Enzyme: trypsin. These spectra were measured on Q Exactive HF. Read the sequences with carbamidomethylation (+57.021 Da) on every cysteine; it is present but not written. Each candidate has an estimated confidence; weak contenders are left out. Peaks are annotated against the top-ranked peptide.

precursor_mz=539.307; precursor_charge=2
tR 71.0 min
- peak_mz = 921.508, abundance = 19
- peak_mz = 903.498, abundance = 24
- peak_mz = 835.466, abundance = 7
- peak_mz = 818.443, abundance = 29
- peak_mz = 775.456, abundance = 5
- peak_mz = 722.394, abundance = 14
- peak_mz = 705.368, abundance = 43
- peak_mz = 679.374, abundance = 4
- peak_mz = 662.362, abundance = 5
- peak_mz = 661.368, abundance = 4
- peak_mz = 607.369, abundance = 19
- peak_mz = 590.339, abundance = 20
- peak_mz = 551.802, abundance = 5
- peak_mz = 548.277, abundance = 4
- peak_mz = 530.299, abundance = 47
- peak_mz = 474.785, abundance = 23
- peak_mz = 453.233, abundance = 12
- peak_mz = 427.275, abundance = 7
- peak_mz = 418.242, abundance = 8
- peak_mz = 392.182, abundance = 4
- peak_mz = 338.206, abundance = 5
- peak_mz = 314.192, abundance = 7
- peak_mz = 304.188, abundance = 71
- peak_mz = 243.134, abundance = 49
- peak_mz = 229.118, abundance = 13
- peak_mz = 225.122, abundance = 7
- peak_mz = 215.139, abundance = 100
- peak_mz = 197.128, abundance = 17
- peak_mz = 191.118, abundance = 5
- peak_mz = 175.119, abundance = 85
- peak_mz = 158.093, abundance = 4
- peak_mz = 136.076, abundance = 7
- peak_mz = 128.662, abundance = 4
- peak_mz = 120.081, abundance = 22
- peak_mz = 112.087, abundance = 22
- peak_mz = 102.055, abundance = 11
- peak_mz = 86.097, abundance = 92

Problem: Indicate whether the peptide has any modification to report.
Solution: The answer is no.

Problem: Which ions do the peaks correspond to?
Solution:
L/I immonium	86.10
a1	102.06
R-NH3 immonium	112.09
Y immonium	136.08
y1-NH3	158.09
y1	175.12
a2	215.14
b2-H2O	225.12
int. LD	229.12
b2	243.13
y4(2+)	304.19
y2-NH3	314.19
b3-H2O	338.21
int. LDY	392.18
y6(2+)	418.24
y3-NH3	427.28
b4-H2O	453.23
y7(2+)	474.79
precursor-H2O(2+)	530.30
y4-NH3	590.34
y4	607.37
y5-NH3	705.37
y5	722.39
b7	903.50

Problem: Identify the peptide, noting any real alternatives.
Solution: ELLDYLRR
Confidence in the match: very high, 99%

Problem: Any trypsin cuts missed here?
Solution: 1, on the C-terminal side of R7.

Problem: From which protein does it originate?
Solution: ATP synthase subunit alpha (atpA, A0A147ESU5, Microbacterium testaceum), residues 471 to 478 (other genes whose proteins hold it: 1).

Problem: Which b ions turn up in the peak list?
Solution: b2 and b7.